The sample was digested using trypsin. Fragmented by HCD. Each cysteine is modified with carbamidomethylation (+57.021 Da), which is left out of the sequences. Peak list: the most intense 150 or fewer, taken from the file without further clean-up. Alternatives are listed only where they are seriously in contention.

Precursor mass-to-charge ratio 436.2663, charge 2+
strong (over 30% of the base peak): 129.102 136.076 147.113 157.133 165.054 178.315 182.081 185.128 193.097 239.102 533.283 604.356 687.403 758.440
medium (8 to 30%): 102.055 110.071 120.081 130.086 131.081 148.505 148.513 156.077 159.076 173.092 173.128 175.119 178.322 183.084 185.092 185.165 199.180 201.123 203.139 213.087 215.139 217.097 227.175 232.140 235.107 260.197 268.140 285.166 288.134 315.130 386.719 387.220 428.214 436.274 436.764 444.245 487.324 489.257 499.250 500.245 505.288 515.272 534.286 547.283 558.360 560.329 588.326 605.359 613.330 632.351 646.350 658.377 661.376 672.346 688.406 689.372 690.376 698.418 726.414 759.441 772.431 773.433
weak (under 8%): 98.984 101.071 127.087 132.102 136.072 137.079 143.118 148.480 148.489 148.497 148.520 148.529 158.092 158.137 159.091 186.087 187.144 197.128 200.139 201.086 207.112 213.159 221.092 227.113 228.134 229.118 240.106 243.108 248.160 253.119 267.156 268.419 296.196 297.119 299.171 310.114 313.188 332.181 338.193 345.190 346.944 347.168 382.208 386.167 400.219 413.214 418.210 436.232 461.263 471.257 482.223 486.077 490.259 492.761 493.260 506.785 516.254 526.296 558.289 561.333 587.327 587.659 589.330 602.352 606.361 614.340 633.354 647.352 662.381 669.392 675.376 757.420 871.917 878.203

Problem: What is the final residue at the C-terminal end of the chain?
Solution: Residue: lysine (K).

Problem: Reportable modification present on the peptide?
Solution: No, none.

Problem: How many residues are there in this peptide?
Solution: Number of residues: 8.

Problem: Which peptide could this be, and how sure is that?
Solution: LAEANILK
Estimated confidence: 95%
Competing matches: none found

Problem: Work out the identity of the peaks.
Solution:
y(1)	147.113
y(2)	260.197
y(4)	487.324
y(5)	558.360
y(6)	687.403
y(7)	758.440
b(2)	185.128
b(5)	499.250
y(1)-H2O	129.102
y(1)-NH3	130.086
y(6)-H2O	669.392
b(5)-NH3	482.223
a(2)	157.133
a(5)	471.257
imm(E)	102.055
a(2) M+1	158.137
y(6) M+1	688.406
y(7) M+1	759.441

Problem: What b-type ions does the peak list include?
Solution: b2 and b5.